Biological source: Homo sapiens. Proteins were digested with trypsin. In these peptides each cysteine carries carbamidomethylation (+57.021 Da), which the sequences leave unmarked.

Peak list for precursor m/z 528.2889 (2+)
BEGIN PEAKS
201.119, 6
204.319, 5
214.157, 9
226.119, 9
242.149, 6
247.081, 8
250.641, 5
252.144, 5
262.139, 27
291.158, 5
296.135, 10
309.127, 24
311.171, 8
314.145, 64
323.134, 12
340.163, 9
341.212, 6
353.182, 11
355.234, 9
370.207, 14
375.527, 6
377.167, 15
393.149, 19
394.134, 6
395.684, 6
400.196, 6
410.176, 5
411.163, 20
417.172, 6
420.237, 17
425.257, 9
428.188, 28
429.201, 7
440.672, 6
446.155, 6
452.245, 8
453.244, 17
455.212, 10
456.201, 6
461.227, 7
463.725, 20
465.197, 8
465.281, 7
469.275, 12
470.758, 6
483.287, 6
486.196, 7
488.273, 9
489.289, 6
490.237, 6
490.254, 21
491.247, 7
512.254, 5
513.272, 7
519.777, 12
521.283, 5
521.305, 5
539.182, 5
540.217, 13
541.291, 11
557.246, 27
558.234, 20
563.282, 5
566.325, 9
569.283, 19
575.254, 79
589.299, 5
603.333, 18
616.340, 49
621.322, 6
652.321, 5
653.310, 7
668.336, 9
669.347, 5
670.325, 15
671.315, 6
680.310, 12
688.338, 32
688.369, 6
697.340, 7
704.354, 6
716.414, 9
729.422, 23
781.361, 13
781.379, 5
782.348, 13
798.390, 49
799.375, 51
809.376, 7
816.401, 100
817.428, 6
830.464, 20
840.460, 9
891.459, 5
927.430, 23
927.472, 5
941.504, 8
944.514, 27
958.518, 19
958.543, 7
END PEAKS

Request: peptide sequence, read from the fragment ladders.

Neutral mass 1054.563 Da (precursor m/z 528.2889, 2+).

We read the y series from the C-terminus, starting from water plus a proton (19.018):
y2 262.139: +243.121 = maybe D + K, or R + S; order not shown
y3 377.167: +115.028 = D
y4 490.254: +113.087 = L/I
y5 603.333: +113.079 = L/I
y6 716.414: +113.081 = L/I
y7 830.464: +114.050 = N
y8 958.518: +128.054 = Q
Remainder from the last y ion to MH+: 97.05 = P

b series, read from the N-terminus, starting from a proton (1.007):
b2 226.119: +225.112 = maybe P + Q; order not shown
b3 340.163: +114.044 = N
b4 453.244: +113.081 = L/I
b5 566.325: +113.081 = L/I

Result: PQNLLLD[243.121], incomplete where a mass is shown. Leu and Ile weigh the same, so both are written L.

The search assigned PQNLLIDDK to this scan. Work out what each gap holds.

- DK: calculated 243.122, observed 243.121
The whole peptide comes to 1054.566 Da, against 1054.563 measured.

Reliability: very high, 99%
Fragment assignments:
262.139 y2
490.254 y4
830.464 y7
958.518 y8
603.333 y5
453.244 b4
377.167 y3
323.134 b3-NH3
519.777 parent-NH3++
716.414 y6
226.119 b2
340.163 b3
566.325 b5
941.504 y8-NH3
470.758 y8-H2O++
891.459 b8-H2O